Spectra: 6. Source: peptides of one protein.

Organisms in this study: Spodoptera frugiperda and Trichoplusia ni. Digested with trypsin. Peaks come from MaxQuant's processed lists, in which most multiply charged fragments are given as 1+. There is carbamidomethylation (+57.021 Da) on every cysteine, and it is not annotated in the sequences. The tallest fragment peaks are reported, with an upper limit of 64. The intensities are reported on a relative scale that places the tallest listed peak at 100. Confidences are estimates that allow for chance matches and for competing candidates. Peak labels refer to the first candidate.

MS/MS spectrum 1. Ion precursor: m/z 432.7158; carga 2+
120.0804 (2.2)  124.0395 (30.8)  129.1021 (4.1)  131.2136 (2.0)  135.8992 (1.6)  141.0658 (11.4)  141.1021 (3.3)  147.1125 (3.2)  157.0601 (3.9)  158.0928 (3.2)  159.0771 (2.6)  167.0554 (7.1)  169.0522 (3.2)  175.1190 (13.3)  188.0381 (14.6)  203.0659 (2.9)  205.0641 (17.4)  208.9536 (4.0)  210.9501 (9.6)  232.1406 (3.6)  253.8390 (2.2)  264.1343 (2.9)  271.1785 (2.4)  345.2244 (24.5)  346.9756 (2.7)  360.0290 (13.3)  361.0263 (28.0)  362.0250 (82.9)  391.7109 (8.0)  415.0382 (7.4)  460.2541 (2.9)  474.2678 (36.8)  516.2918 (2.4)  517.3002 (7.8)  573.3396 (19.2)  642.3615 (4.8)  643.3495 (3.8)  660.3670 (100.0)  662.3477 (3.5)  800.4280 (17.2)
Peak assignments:
b2-CH4SO: 141.0658
y1-NH3: 158.0928
y1: 175.1190
b2: 205.0641
y2-NH3: 271.1785
y3: 345.2244
y4: 474.2678
y5: 573.3396
y6-H2O: 642.3615
y6: 660.3670
Call: GM(+15.99)SVEGLR
ID confidence: 99%

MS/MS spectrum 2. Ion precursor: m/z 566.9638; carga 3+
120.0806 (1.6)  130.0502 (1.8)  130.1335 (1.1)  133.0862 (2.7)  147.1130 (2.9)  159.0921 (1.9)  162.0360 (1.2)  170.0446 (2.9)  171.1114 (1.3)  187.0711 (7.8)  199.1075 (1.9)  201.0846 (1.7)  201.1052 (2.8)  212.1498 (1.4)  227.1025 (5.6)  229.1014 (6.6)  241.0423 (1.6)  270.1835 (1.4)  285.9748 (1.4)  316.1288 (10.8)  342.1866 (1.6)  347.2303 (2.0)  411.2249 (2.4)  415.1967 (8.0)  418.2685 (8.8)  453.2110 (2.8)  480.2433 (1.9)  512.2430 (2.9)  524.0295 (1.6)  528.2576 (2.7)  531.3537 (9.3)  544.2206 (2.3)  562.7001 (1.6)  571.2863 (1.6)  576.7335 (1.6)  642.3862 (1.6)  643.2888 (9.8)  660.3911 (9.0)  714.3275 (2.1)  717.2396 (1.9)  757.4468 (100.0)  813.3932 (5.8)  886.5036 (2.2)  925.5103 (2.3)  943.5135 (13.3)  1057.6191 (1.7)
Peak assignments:
y1: 147.1130
W immonium: 159.0921
int(LG): 171.1114
int(GE): 187.0711
int(EP-CO): 199.1075
int(PM-CO): 201.1052
int(EP): 227.1025
int(PM): 229.1014
b2: 316.1288
int(PML): 342.1866
y3: 347.2303
int(PELA): 411.2249
b3: 415.1967
y4: 418.2685
b4: 512.2430
y5: 531.3537
y6-H2O: 642.3862
b5: 643.2888
y6: 660.3911
y7: 757.4468
b7: 813.3932
y8: 886.5036
y9-H2O: 925.5103
y9: 943.5135
Call: WEVPMLGEPELASLK
ID confidence: 99%

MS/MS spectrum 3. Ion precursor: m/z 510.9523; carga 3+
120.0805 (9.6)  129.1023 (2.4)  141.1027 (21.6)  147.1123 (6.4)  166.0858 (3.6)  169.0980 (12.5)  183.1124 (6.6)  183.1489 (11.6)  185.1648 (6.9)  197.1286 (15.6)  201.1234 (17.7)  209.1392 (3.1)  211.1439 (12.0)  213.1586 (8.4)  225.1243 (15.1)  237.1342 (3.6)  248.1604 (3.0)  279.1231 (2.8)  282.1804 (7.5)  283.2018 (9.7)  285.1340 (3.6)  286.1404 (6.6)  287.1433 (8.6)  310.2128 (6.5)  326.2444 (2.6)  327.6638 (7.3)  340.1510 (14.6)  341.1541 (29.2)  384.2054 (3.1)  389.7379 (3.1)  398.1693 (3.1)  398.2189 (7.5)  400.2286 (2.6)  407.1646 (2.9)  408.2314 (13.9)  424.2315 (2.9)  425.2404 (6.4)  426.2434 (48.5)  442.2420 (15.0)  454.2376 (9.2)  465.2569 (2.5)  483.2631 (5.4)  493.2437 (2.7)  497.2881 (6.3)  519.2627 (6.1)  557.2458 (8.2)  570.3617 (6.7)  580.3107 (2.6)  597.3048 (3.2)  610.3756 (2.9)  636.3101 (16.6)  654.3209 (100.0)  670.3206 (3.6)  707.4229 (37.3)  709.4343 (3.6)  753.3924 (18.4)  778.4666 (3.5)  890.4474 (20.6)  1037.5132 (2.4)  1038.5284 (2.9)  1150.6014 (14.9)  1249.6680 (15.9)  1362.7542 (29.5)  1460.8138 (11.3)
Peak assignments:
F immonium: 120.0805
y1-H2O: 129.1023
a2: 141.1027
y1: 147.1123
b2: 169.0980
int(PL-CO): 183.1489
int(LV-CO): 185.1648
int(VP): 197.1286
int(HV-CO): 209.1392
int(PL): 211.1439
int(LV): 213.1586
int(HV): 237.1342
y2: 248.1604
b3: 282.1804
int(FH): 285.1340
int(PLV): 310.2128
int(LVL): 326.2444
y6(2+): 327.6638
int(FHV): 384.2054
b7(2+): 389.7379
int(LFH): 398.2189
int(PDGH): 407.1646
y4-H2O: 424.2315
y4: 442.2420
int(VLFH): 497.2881
y9(2+): 519.2627
int(PLVLF): 570.3617
y6-H2O: 636.3101
y6: 654.3209
int(PLVLFH): 707.4229
y7: 753.3924
b7: 778.4666
y8: 890.4474
y9: 1037.5132
y10: 1150.6014
y11: 1249.6680
y12: 1362.7542
Call: APLVLFHVPDGHTK
ID confidence: 99%

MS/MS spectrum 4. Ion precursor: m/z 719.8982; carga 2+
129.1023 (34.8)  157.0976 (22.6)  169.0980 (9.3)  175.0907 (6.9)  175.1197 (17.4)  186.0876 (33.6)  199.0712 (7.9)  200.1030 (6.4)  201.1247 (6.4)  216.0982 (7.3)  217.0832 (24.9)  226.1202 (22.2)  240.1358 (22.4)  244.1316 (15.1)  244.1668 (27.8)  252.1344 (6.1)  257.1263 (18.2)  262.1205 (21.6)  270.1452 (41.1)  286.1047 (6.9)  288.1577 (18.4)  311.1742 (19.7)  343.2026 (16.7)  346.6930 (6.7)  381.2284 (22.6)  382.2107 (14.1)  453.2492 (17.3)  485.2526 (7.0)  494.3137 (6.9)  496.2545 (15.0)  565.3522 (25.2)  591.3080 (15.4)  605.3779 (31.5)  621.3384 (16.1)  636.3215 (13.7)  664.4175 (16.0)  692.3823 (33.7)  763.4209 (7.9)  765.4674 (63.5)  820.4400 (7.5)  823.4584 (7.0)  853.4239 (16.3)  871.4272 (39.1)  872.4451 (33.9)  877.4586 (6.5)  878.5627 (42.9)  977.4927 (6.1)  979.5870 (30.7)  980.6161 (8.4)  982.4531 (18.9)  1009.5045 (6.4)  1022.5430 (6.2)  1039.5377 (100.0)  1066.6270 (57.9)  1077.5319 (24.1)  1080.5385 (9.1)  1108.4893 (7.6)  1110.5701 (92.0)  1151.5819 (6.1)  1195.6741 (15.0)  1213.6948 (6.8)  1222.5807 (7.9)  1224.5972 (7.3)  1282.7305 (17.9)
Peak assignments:
a2: 129.1023
b2: 157.0976
b3-H2O: 226.1202
b3: 244.1316
y2: 244.1668
y3: 381.2284
y4: 494.3137
y5: 565.3522
y6: 664.4175
y7: 765.4674
y8: 878.5627
y9: 979.5870
y10: 1066.6270
y11: 1195.6741
y12: 1282.7305
Call: GVSESTLTVALHPK
ID confidence: 99%

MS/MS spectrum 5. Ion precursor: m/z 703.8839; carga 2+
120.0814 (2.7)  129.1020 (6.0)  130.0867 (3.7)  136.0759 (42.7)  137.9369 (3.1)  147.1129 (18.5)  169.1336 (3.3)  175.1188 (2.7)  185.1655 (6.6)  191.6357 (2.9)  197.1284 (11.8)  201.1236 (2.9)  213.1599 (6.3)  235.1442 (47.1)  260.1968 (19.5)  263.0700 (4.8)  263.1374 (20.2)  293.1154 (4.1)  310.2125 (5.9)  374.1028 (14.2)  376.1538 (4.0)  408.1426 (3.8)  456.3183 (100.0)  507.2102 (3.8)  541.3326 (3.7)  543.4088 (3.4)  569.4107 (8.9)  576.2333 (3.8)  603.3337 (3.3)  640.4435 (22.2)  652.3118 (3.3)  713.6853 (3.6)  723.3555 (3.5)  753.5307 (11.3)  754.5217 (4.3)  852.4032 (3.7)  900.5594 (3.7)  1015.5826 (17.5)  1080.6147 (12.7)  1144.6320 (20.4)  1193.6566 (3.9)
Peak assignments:
y1-H2O: 129.1020
y1-NH3: 130.0867
Y immonium: 136.0759
y1: 147.1129
int(PV-CO): 169.1336
int(VI-CO): 185.1655
int(PV): 197.1284
int(VI): 213.1599
a2: 235.1442
y2: 260.1968
int(DM(+15.99)): 263.0700
b2: 263.1374
int(YE): 293.1154
int(IPV): 310.2125
int(DM(+15.99)L): 376.1538
int(YED): 408.1426
y4: 456.3183
b4: 507.2102
y5: 569.4107
y6: 640.4435
y7: 753.5307
y8: 900.5594
y9: 1015.5826
y10: 1144.6320
Call: VYEDM(+15.99)LAIPVIK
ID confidence: 99%

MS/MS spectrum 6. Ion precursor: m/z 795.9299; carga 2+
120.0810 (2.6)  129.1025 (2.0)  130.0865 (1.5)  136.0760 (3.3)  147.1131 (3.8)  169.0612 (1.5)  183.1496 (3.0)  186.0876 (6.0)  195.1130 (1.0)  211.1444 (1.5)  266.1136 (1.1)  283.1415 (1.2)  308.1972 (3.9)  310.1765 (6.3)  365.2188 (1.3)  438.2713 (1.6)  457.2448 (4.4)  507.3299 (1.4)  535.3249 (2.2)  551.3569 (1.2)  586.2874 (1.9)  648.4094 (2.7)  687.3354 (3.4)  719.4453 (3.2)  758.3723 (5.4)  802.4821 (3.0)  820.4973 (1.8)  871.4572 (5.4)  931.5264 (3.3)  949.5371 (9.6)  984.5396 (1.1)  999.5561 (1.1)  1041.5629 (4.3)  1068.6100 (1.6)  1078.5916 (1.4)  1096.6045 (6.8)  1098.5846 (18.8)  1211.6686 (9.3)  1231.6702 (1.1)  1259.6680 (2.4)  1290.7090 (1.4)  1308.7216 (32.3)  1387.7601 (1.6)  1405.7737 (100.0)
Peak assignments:
F immonium: 120.0810
y1-H2O: 129.1025
y1-NH3: 130.0865
Y immonium: 136.0760
y1: 147.1131
b2-NH3: 169.0612
int(PL-CO): 183.1496
b2: 186.0876
int(PP): 195.1130
int(PL): 211.1444
b3-NH3: 266.1136
b3: 283.1415
int(PPL): 308.1972
y2: 310.1765
int(PPLG): 365.2188
int(PLGGL): 438.2713
y3: 457.2448
int(PPLGGL): 535.3249
int(PLGGLL): 551.3569
y4: 586.2874
y5: 687.3354
y6: 758.3723
y7: 871.4572
y8: 984.5396
y9: 1041.5629
y10: 1098.5846
y11: 1211.6686
y12-H2O: 1290.7090
y12: 1308.7216
y13-H2O: 1387.7601
y13: 1405.7737
Call: ANPPLGGLLATEFYK
ID confidence: 99%

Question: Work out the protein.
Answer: Bifunctional glutamate/proline--tRNA ligase (LOC113498448, A0A7E5W0U1, Trichoplusia ni).